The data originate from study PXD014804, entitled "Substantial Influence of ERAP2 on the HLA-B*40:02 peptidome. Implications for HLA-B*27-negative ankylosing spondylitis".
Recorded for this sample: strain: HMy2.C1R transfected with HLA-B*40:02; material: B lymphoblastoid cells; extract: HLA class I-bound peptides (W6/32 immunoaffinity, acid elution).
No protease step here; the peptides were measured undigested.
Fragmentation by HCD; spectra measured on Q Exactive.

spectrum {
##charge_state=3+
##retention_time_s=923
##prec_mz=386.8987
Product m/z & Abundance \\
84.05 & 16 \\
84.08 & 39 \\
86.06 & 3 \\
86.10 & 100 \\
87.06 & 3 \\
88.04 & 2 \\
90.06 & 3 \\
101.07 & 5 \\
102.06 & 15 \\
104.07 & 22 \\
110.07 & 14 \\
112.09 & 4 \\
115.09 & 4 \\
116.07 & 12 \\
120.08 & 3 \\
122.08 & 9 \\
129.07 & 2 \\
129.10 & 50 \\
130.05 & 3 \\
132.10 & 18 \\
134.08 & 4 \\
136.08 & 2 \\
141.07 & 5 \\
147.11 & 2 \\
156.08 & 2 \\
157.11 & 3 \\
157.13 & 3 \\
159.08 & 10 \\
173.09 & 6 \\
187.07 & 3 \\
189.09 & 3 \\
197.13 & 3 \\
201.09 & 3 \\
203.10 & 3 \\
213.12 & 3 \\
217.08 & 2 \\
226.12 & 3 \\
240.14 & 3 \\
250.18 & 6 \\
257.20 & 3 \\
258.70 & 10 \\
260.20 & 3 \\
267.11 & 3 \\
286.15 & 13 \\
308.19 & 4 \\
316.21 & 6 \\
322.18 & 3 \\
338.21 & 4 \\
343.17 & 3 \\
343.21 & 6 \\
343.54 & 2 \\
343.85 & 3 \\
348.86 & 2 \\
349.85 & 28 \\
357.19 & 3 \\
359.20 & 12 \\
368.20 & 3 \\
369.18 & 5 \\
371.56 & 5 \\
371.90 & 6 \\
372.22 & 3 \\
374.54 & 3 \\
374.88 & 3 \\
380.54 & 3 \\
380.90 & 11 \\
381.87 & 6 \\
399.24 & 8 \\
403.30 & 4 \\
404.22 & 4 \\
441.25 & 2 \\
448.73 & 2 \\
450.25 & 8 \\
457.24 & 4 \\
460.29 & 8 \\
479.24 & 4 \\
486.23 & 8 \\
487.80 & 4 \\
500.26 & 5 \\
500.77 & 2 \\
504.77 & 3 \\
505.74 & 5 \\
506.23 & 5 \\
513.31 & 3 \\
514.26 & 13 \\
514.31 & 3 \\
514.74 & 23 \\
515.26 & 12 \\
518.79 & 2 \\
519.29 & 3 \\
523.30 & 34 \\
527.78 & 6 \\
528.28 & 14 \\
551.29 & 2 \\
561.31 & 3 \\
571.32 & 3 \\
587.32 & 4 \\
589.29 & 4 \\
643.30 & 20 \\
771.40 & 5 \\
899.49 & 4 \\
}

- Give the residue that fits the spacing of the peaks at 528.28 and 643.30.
  The step is 115.02; aspartate (D) has residue mass 115.03 and matches it.

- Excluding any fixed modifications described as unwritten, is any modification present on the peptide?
  None to report.

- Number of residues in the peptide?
  Length: 9 residues.

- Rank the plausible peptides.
  RELEDKKKI (confidence 99%)

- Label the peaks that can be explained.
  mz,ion
84.05,E-H2O immonium
84.08,K-NH3 immonium
86.10,L/I immonium
88.04,D immonium
102.06,E immonium
112.09,R-NH3 immonium
132.10,y1
250.18,y4-NH3++
258.70,y4++
260.20,y2
286.15,b2
316.21,y5++
372.22,int DKK
380.90,precursor-H2O+++
399.24,b3
441.25,b7-H2O++
450.25,b7++
528.28,b4
643.30,b5
771.40,b6
899.49,b7

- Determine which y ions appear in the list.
  y1, y2, y4 and y5.

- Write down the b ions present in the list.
  b2, b3, b4, b5, b6 and b7.